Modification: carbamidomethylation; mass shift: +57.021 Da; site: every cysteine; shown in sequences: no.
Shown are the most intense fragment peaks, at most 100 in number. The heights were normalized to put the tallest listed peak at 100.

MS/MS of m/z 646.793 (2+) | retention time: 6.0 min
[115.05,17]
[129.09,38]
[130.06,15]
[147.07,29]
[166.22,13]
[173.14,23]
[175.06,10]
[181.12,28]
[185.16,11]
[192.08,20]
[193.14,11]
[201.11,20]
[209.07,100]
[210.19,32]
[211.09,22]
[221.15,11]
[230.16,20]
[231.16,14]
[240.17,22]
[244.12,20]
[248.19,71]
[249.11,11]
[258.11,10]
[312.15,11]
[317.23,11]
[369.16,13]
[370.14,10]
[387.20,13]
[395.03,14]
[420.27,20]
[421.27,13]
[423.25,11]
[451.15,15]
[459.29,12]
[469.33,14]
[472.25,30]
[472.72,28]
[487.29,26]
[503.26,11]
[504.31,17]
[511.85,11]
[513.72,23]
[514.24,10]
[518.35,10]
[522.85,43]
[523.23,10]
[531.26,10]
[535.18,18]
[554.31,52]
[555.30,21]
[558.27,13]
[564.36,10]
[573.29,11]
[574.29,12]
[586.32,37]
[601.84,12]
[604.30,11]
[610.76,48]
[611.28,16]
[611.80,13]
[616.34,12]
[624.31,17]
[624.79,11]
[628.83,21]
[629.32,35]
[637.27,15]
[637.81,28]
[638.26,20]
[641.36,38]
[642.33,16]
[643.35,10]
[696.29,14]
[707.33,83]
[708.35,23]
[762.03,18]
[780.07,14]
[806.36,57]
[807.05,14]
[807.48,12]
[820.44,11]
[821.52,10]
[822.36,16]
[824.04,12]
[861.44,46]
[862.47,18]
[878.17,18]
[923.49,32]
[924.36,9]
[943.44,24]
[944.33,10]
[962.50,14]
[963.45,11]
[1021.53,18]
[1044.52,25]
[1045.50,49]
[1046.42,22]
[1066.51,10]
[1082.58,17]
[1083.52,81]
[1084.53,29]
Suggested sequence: FTTHVGDDGDTK
How sure: almost certain
Molecular formula: C54H81N15O22
Bond coverage: 9 of 11
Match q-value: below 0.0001
From protein: Fibronectin type III domain protein (Nmar_1040, A9A3K4)
Residues: 359-370
Taxon: Nitrosopumilus maritimus
Order taken from the database: G6-D7, G9-D10
Peaks accounted for:
129.09	y1-18
147.07	y1
221.15	a2
230.16	y2-18
248.19	y2
249.11	b2
420.27	y4
459.29	a4
469.33	b4-18
472.25	y9^2
487.29	b4
522.85	y10^2
535.18	y5
573.29	y11^2
586.32	b5
637.81	precursor-18^2
707.33	y7
708.35	y7 iso1
806.36	y8
943.44	y9
944.33	y9 iso1
1044.52	y10
1045.50	b10
1046.42	b10 iso1

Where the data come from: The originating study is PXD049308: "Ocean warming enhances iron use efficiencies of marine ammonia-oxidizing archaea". Sample origin: Nitrosopumilus maritimus SCM1. Sample conditions: strain: SCM1; material: whole cells; medium: trace metal clean medium with 1 mM ammonia. Proteins were subjected to digestion with trypsin. These spectra were measured on Orbitrap Fusion. Low-resolution MS/MS; allow 0.5 m/z on fragment masses.